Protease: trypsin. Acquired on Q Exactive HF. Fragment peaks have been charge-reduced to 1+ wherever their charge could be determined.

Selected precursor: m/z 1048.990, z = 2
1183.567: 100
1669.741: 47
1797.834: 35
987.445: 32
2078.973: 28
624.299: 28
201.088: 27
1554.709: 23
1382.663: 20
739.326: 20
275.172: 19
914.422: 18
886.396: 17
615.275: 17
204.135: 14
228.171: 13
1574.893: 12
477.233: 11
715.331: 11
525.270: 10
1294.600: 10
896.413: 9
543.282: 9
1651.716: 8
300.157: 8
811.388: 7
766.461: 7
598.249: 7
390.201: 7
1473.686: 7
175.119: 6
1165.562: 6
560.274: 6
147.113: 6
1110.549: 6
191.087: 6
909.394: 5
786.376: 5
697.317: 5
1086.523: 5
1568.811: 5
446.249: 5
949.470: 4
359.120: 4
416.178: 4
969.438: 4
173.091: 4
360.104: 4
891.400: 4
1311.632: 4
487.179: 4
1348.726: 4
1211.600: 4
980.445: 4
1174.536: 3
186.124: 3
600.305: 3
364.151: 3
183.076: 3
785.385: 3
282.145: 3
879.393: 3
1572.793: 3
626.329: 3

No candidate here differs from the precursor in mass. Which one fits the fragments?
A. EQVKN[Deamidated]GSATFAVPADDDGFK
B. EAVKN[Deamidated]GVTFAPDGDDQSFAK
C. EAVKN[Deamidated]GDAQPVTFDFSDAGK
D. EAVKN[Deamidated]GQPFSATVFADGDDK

EAVKN[Deamidated]GDAQPVTFDFSDAGK, candidate C.

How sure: 99%
Annotation: y1 = 147.113, a2 = 173.091, b2-18 = 183.076, y2-18 = 186.124, b2 = 201.088, y2 = 204.135, int VK = 228.171, y3 = 275.172, b3-18 = 282.145, b3 = 300.157, int N[Deamidated]GDA = 359.120, int TFD = 364.151, y4 = 390.201, int KN[Deamidated]GD = 416.178, y5 = 477.233, b5-18 = 525.270, b5 = 543.282, int PVTFD = 560.274, b6 = 600.305, y6 = 624.299, b7-18 = 697.317, b7 = 715.331, y7 = 739.326, b8 = 786.376, y8 = 886.396, b9-18 = 896.413, b9 = 914.422, y9-18 = 969.438, y9 = 987.445, y10 = 1086.523, b11 = 1110.549, y11-18 = 1165.562, y11 = 1183.567, b12 = 1211.600, y12-17 = 1294.600, y12 = 1311.632, y13 = 1382.663, b14 = 1473.686, y15 = 1554.709, y16-18 = 1651.716, y16 = 1669.741, y17 = 1797.834